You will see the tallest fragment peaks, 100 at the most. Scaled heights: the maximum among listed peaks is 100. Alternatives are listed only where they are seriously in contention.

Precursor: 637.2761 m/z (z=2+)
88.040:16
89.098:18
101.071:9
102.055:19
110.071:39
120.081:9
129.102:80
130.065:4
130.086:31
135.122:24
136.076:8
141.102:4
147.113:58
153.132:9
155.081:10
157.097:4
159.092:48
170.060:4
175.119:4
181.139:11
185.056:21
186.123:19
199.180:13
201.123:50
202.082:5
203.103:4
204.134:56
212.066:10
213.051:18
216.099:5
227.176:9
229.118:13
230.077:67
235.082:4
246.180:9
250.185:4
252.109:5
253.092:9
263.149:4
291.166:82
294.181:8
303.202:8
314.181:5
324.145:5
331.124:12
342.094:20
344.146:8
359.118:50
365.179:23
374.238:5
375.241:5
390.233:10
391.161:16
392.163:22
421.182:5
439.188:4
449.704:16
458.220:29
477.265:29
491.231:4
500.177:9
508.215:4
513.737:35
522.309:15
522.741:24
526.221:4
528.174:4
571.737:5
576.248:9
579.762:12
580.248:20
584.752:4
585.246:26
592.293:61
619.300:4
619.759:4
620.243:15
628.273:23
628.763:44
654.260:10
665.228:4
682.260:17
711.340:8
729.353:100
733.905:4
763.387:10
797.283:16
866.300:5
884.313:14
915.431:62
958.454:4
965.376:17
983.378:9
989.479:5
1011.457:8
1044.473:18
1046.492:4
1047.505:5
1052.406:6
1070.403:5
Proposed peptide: N(+0.98)NEWHDSVSGK (prob. 0.80); alternatively NN(+0.98)EWHDSVSGK (prob. 0.15)
Localization is not certain.
Neutral mass: 1272.538 Da
Assigned peaks, taking the likeliest candidate: 88.040 is a1+ | 102.055 is immonium E | 110.071 is immonium H | 129.102 is y1-H2O+ | 130.086 is y1-NH3+ | 147.113 is y1+ | 159.092 is immonium W | 186.123 is y2-H2O+ | 202.082 is a2+ | 204.134 is y2+ | 212.066 is b2-H2O+ | 213.051 is b2-NH3+ | 230.077 is b2+ | 253.092 is HD internal | 291.166 is y3+ | 324.145 is WH internal | 331.124 is a3+ | 342.094 is b3-NH3+ | 359.118 is b3+ | 365.179 is y7++ | 390.233 is y4+ | 449.704 is y8-NH3++ | 458.220 is y8++ | 477.265 is y5+ | 513.737 is y9-H2O++ | 522.741 is y9++ | 528.174 is b4-NH3+ | 579.762 is y10++ | 592.293 is y6+ | 628.273 is p-H2O++ | 628.763 is p-NH3++ | 654.260 is a5+ | 665.228 is b5-NH3+ | 682.260 is b5+ | 711.340 is y7-H2O+ | 729.353 is y7+ | 797.283 is b6+ | 866.300 is b7-H2O+ | 884.313 is b7+ | 915.431 is y8+ | 965.376 is b8-H2O+ | 983.378 is b8+ | 1044.473 is y9+ | 1052.406 is b9-H2O+

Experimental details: The sample comes from Homo sapiens. Sample details: strain: HCA2-hTert; material: primary fibroblasts; genotype: ATG7 knockout; treatment: heavy SILAC labeling (13C6 Arg, 13C6 Lys); time: 6 days of labeling; medium: SILAC MEM with 15% dialyzed FBS; setting: confluent quiescent culture. Frag. method: HCD.